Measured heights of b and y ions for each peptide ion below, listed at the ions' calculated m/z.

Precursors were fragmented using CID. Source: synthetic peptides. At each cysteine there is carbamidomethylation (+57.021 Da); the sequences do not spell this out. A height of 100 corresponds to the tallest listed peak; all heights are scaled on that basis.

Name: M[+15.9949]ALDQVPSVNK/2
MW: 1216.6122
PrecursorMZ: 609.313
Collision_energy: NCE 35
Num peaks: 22
219.0798 8 b2+
261.1557 8 y2+
272.6581 1 y5++
332.1638 14 b3+
360.2242 2 y3+
386.2216 1 y7++
447.1908 15 b4+
447.2562 15 y4+
500.2771 1 y9++
535.7957 1 y10++
544.3090 100 y5+
575.2494 7 b5+
643.3774 15 y6+
674.3178 45 b6+
771.3705 14 b7+
771.4359 14 y7+
858.4026 1 b8+
886.4629 34 y8+
957.4710 9 b9+
999.5469 16 y9+
1070.5841 2 y10+
1071.5139 4 b10+

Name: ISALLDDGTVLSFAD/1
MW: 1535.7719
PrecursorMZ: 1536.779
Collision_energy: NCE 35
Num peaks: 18
439.1823 2 y4+
552.2664 9 y5+
613.3555 2 b6+
651.3348 5 y6+
728.3825 5 b7+
785.4039 12 b8+
809.4039 9 y8+
886.4517 21 b9+
924.4309 9 y9+
985.5201 83 b10+
1039.4579 12 y10+
1098.6041 52 b11+
1152.5419 13 y11+
1185.6361 31 b12+
1265.6260 16 y12+
1332.7046 85 b13+
1336.6631 10 y13+
1403.7417 100 b14+

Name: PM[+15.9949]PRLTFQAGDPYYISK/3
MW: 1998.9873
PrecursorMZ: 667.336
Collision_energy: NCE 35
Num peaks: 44
234.1448 3 y2+
245.0954 14 b2+
306.1703 1 b5++
337.1814 1 y5++
342.1482 2 b3+
347.2289 5 y3+
356.6942 2 b6++
385.7078 10 y6++
430.2284 3 b7++
443.2213 3 y7++
471.7320 2 y8++
494.2577 24 b8++
498.2493 6 b4+
507.2505 2 y9++
510.2922 4 y4+
529.7762 24 b9++
571.2798 2 y10++
611.3334 5 b5+
615.8004 54 b11++
644.8140 4 y11++
664.3268 1 b12++
673.3555 2 y5+
695.3379 1 y12++
712.3810 5 b6+
745.8585 5 b13++
751.8799 1 y13++
770.4083 49 y6+
827.3901 6 b14++
859.4495 7 b7+
878.4568 100 y15++
883.9322 13 b15++
885.4352 12 y7+
942.4567 22 y8+
951.9745 7 y16++
987.5081 12 b8+
1013.4938 16 y9+
1058.5452 1 b9+
1115.5667 1 b10+
1141.5524 2 y10+
1230.5936 3 b11+
1288.6208 1 y11+
1389.6685 1 y12+
1490.7097 1 b13+
1502.7526 1 y13+

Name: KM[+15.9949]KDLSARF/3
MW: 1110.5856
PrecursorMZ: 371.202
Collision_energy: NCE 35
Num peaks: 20
166.0863 5 y1+
197.1159 1 y3++
202.6199 1 b3++
240.6319 9 y4++
260.1334 27 b4++
276.1376 15 b2+
297.1739 19 y5++
316.6754 88 b5++
322.1874 71 y2+
393.2245 44 y3+
404.2326 6 b3+
418.7349 6 y7++
480.2565 100 y4+
492.2526 64 y8++
519.2595 9 b4+
593.3406 27 y5+
632.3436 2 b5+
708.3675 3 y6+
719.3756 1 b6+
836.4625 1 y7+

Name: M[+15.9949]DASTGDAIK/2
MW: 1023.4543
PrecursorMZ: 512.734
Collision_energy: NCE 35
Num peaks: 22
147.1128 2 y1+
252.1448 3 y5++
260.1969 4 y2+
263.0696 53 b2+
302.6687 1 y6++
331.2340 9 y3+
334.1067 48 b3+
346.1847 1 y7++
381.7032 1 y8++
421.1388 12 b4+
439.2167 1 y9++
446.2609 4 y4+
503.2824 84 y5+
522.1865 1 b5+
579.2079 1 b6+
604.3301 36 y6+
691.3621 100 y7+
694.2349 5 b7+
762.3992 63 y8+
765.2720 3 b8+
877.4261 10 y9+
878.3560 11 b9+

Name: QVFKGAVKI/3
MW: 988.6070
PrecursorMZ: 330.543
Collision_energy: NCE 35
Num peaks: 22
132.1019 2 y1+
180.1363 1 y3++
215.6548 2 y4++
228.1343 3 b2+
244.1656 12 y5++
252.1525 1 b4++
260.1969 2 y2+
308.2130 31 y6++
316.1818 1 b6++
359.2653 18 y3+
365.7159 1 b7++
375.2027 1 b3+
381.7473 26 y7++
429.7634 100 b8++
430.3024 100 y4+
487.3239 38 y5+
503.2976 1 b4+
560.3191 1 b5+
615.4188 1 y6+
631.3562 1 b6+
730.4246 1 b7+
861.5557 1 y8+

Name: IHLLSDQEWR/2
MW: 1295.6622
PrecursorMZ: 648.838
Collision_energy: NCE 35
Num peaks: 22
251.1503 38 b2+
340.1923 1 b6++
361.1983 17 y2+
364.2343 46 b3+
367.1668 1 y5++
404.2216 1 b7++
467.2249 1 y7++
477.3184 13 b4+
490.2408 3 y3+
523.7669 2 y8++
564.3504 6 b5+
592.2964 54 y9++
618.2994 18 y4+
679.3774 10 b6+
733.3264 12 y5+
807.4359 3 b7+
820.3584 49 y6+
933.4424 63 y7+
936.4785 16 b8+
1046.5265 100 y8+
1122.5579 4 b9+
1183.5854 1 y9+

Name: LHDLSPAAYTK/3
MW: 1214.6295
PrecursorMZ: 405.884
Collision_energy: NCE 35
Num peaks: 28
147.1128 1 y1+
206.1155 1 y3++
240.1343 1 b4++
241.6341 3 y4++
248.1605 2 y2+
251.1503 1 b2+
277.1526 1 y5++
283.6503 12 b5++
325.6790 100 y6++
332.1767 15 b6++
366.1772 1 b3+
367.6952 21 b7++
369.1951 2 y7++
411.2238 3 y3+
425.7371 1 y8++
479.2613 3 b4+
482.2609 22 y4+
483.2505 7 y9++
484.7455 1 b9++
535.2693 1 b10++
551.7800 1 y10++
553.2980 9 y5+
566.2933 37 b5+
650.3508 12 y6+
663.3461 1 b6+
734.3832 2 b7+
737.3828 1 y7+
805.4203 1 b8+

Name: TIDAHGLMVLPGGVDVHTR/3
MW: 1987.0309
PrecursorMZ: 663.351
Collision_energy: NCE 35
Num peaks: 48
207.1164 1 y3++
215.1390 1 b2+
256.6506 1 y4++
276.1666 2 y2+
298.1454 1 b6++
314.1641 1 y5++
330.1660 1 b3+
363.6983 2 y6++
392.2090 2 y7++
401.2031 2 b4+
413.2256 5 y3+
420.2076 3 b8++
420.7198 3 y8++
469.2462 100 y9++
512.2939 15 y4+
525.7881 9 y10++
526.2839 11 b10++
538.2620 2 b5+
575.3224 4 y11++
603.3210 4 b12++
627.3209 19 y5+
631.8317 6 b13++
640.8427 10 y12++
681.3659 2 b14++
697.3846 2 y13++
708.3675 3 b7+
725.8954 3 y14++
726.3893 6 y6+
783.4108 6 y7+
788.4136 3 b16++
794.4249 8 y15++
829.9434 5 y16++
839.4080 6 b8+
840.4323 14 y8+
856.9431 4 b17++
887.4568 34 y17++
907.4669 3 b18++
937.4850 57 y9+
938.4764 48 b9+
1050.5691 3 y10+
1051.5604 43 b10+
1148.6133 1 b11+
1149.6375 1 y11+
1205.6348 1 b12+
1262.6561 1 b13+
1361.7246 1 b14+
1476.7516 1 b15+
1575.8199 1 b16+

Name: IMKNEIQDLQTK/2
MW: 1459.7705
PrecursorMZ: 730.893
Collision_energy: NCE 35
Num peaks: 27
245.1318 2 b2+
248.1605 6 y2+
365.2018 1 b6++
373.2268 3 b3+
376.2191 5 y3+
423.2400 1 y7++
429.2311 1 b7++
487.2697 9 b4+
489.3031 35 y4+
543.2866 1 b9++
544.7828 1 y9++
604.3301 21 y5+
608.8303 100 y10++
616.3123 13 b5+
657.8397 1 b11++
674.3505 37 y11++
732.3887 1 y6+
845.4727 32 y7+
857.4550 8 b7+
972.4819 27 b8+
974.5153 27 y8+
1085.5659 8 b9+
1088.5582 70 y9+
1213.6245 10 b10+
1216.6532 17 y10+
1314.6722 4 b11+
1347.6937 1 y11+